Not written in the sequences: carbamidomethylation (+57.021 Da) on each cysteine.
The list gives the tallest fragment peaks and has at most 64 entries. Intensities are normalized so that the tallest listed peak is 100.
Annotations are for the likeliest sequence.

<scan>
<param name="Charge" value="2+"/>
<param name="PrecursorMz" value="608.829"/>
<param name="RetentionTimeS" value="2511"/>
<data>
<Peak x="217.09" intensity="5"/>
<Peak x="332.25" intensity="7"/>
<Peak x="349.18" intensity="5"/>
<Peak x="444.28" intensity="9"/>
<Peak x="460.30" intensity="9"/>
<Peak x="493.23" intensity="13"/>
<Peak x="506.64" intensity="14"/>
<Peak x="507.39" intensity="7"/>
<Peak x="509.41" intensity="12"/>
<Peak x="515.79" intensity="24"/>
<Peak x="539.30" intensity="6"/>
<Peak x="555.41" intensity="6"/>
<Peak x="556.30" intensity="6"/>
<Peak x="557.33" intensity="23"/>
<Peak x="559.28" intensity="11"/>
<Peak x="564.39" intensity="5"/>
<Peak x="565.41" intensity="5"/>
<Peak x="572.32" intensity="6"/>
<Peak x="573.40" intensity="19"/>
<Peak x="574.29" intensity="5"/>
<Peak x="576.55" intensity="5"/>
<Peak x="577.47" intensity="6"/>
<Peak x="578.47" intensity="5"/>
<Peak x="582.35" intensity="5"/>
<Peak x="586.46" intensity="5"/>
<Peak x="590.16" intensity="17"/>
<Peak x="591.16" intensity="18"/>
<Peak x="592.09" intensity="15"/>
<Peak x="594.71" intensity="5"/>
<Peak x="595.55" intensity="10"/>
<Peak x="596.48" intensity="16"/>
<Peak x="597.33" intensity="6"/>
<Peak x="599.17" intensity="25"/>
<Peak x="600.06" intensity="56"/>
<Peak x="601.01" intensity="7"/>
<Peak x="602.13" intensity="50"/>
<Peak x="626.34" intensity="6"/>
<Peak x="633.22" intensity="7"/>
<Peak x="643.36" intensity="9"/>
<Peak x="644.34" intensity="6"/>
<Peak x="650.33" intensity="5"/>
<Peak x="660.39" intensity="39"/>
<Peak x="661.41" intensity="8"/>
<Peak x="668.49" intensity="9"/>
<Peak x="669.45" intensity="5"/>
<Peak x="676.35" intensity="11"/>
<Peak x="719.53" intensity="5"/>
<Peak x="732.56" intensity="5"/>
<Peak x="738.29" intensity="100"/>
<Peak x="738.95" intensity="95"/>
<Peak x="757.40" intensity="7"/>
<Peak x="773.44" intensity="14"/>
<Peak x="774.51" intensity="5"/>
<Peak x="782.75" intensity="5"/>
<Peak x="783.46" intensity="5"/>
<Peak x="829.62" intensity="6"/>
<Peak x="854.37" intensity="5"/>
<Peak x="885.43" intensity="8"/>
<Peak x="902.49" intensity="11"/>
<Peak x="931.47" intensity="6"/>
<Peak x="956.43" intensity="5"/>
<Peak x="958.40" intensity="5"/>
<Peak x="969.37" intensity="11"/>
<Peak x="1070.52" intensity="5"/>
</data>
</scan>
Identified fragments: 332.25 = y3, 460.30 = y4, 573.40 = y5, 660.39 = y6, 773.44 = y7, 902.49 = y8, 515.79 = y9^2, 559.28 = y10^2, 444.28 = b4, 557.33 = b5, 644.34 = b6, 757.40 = b7, 885.43 = b8, 956.43 = b9, 1070.52 = b10, 643.36 = y6-NH3, 539.30 = b5-H2O, 626.34 = b6-H2O, 600.06 = p-H2O^2, 574.29 = y5 isotope, 661.41 = y6 isotope, 774.51 = y7 isotope
Leading candidate: VSQEISLQANK [0.99]
Molecular formula: C51H89N15O19
Calculated monoisotopic mass: 1215.6459 Da
Bond coverage: 10 of 10
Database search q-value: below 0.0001

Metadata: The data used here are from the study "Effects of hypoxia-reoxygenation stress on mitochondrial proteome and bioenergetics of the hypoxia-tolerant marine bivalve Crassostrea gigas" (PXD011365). The sample material stems from Magallana gigas. Sample details: material: gill mitochondria; extract: phosphoprotein-enriched mitochondrial proteins. The digestion used trypsin. Fragmentation by CID. Fragments were measured at unit resolution, so match them within 0.5 m/z.